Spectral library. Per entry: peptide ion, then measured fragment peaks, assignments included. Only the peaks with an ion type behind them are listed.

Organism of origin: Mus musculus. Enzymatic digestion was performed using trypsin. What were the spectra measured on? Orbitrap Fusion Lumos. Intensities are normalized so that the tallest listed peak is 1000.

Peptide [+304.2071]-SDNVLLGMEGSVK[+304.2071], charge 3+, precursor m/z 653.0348
305.214 (251) tag ion
451.319 (1000) y1+
507.273 (77) b2+
550.388 (209) y2+
621.315 (441) b3+
677.413 (80) y4-NH3+
692.389 (152) a4+
694.442 (409) y4+
720.383 (877) b4+
823.483 (80) y5+
833.467 (448) b5+
946.550 (95) b6+
1003.571 (138) b7+
Match confidence: confident

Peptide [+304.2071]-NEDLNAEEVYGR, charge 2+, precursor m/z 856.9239
136.075 (147) immonium Y
158.092 (158) y1-NH3+
175.119 (323) y1+
201.087 (60) internal-AE
215.114 (116) y2-NH3+
228.134 (70) internal-LN
232.140 (137) y2+
259.092 (78) internal-EE
305.214 (94) tag ion
330.129 (59) internal-AEE
378.177 (218) y3-NH3+
395.204 (188) y3+
419.257 (130) b1+
444.172 (75) internal-NAEE
494.272 (383) y4+
548.299 (60) b2+
623.314 (330) y5+
663.326 (404) b3+
752.357 (62) y6+
776.409 (167) b4+
823.394 (178) y7+
890.453 (156) b5+
920.409 (156) y8-NH3+
937.436 (107) y8+
1050.520 (1000) y9+
1165.547 (228) y10+
1219.573 (122) b8+
1294.589 (98) y11+
1712.839 (327) parent+
Match confidence: confident

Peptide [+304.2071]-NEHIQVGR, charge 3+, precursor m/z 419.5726
110.071 (1000) immonium H
112.087 (45) immonium R-NH3
158.092 (182) y1-NH3+
175.119 (286) y1+
215.114 (132) y2-NH3+
223.155 (56) internal-HI-CO
232.140 (105) y2+
242.150 (141) internal-IQ
249.098 (84) internal-EH-H2O
251.150 (43) internal-HI
267.109 (75) internal-EH
305.214 (173) tag ion
314.182 (79) y3-NH3+
331.209 (143) y3+
343.183 (76) b3++
391.262 (109) a1+
441.257 (101) y4-H2O+
442.240 (127) y4-NH3+
459.267 (326) y4+
520.305 (288) a2+
548.299 (512) b2+
572.351 (374) y5+
657.363 (51) a3+
685.358 (55) b3+
709.409 (85) y6+
838.451 (40) y7+
Match confidence: confident

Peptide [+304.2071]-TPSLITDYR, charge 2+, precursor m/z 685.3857
136.076 (175) immonium Y
158.092 (89) y1-NH3+
175.119 (286) y1+
280.165 (74) internal-PSL-H2O
298.176 (83) internal-PSL
305.214 (323) tag ion
321.156 (102) y2-NH3+
338.182 (1000) y2+
378.267 (62) a1+
406.262 (181) b1+
590.345 (59) b3+
703.429 (97) b4+
Match confidence: confident

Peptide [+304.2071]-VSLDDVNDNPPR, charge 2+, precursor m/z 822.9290
175.119 (333) y1+
212.103 (62) internal-NP
255.145 (122) y2-NH3+
272.171 (64) y2+
305.214 (402) tag ion
352.197 (442) y3-NH3+
369.224 (384) y3+
376.287 (121) a1+
404.282 (230) b1+
431.180 (93) internal-SLDD
466.240 (183) y4-NH3+
483.267 (1000) y4+
811.405 (360) y7+
834.451 (174) b5+
926.430 (282) y8+
1241.573 (155) y11+
Match confidence: confident

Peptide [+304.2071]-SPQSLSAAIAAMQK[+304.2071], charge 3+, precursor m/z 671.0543
305.214 (301) tag ion
392.246 (252) b1+
451.320 (1000) y1+
562.351 (155) y2-NH3+
579.378 (306) y2+
617.357 (276) b3+
686.378 (549) b4-H2O+
704.389 (492) b4+
710.419 (220) y3+
781.455 (238) y4+
799.463 (305) b5-H2O+
817.473 (205) b5+
852.493 (202) y5+
886.494 (747) b6-H2O+
904.505 (260) b6+
957.532 (544) b7-H2O+
975.541 (181) b7+
1046.579 (380) b8+
Match confidence: confident